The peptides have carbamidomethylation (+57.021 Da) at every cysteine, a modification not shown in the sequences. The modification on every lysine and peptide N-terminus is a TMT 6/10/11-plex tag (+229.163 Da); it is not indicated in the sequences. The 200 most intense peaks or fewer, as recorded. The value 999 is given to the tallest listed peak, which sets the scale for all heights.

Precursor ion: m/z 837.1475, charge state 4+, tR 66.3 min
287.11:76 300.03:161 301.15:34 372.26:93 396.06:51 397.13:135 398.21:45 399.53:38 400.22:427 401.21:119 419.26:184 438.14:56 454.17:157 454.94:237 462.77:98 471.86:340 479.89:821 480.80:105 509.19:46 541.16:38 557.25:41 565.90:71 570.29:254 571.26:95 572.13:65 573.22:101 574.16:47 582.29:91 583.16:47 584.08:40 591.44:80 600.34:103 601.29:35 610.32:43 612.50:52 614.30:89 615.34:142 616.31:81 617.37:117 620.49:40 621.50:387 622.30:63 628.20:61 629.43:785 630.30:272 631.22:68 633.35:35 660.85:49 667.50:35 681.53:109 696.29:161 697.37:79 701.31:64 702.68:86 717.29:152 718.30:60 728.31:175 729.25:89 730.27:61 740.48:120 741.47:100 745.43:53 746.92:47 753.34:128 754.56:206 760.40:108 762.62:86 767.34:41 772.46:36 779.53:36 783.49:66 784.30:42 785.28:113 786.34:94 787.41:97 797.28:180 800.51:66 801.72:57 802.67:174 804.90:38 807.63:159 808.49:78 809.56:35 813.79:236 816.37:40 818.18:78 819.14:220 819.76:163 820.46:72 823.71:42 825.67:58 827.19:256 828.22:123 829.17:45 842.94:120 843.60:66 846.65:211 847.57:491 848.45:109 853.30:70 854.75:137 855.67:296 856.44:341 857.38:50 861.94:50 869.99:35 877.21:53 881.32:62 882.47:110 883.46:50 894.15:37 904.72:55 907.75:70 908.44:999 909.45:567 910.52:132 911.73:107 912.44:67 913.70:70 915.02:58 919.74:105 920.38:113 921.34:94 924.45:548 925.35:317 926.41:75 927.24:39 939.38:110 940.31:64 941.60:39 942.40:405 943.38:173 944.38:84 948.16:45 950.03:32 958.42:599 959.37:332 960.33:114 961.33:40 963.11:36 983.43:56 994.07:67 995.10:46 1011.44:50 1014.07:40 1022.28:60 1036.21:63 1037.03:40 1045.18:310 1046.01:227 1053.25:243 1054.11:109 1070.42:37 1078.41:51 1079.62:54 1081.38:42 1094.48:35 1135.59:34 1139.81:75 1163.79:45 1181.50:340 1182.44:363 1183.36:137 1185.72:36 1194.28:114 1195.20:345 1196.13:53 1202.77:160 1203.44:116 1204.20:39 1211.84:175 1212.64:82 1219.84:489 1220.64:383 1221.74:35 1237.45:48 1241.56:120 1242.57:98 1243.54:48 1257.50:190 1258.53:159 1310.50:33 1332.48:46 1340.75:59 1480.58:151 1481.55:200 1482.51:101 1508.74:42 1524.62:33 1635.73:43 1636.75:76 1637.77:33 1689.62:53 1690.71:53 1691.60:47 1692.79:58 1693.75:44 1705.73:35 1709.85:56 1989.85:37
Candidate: GLP(ox)GP(ox)PGAP(ox)GPQGFQGPP(ox)GEP(ox)GEP(ox)GASGPM(ox)GPR
Certainty: 15%
Also possible: GLP(ox)GPP(ox)GAP(ox)GPQGFQGP(ox)P(ox)GEPGEP(ox)GASGPM(ox)GPR [10%]; GLP(ox)GP(ox)PGAP(ox)GPQGFQGP(ox)P(ox)GEP(ox)GEPGASGPM(ox)GPR [5%]; something unlisted [70%]
Observed mass: 3344.561 Da
Labelled peaks under the best match:
m/z 287.11: b1
m/z 372.26: a2
m/z 400.22: b2
m/z 401.21: b2 isotope
m/z 479.89: y10(2+)
m/z 570.29: b4
m/z 571.26: b4 isotope
m/z 573.22: y5
m/z 574.16: y5 isotope
m/z 629.43: y13(2+)
m/z 630.30: y6
m/z 631.22: y6 isotope
m/z 717.29: y7
m/z 718.30: y7 isotope
m/z 908.44: b8
m/z 909.45: b8 isotope
m/z 920.38: y19(2+)
m/z 958.42: y10
m/z 959.37: y10 isotope
m/z 1045.18: b20(2+)
m/z 1070.42: y11-NH3
m/z 1219.84: y25(2+)
m/z 1257.50: y13
m/z 1258.53: y13 isotope
m/z 1692.79: b16
m/z 1693.75: b16 isotope

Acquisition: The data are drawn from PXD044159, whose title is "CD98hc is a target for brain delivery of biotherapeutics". The sample derives from Homo sapiens. Proteolysis: trypsin. Instrument: Orbitrap Fusion; fragmentation: CID. Fragment masses are of low resolution, good to about 0.5 m/z.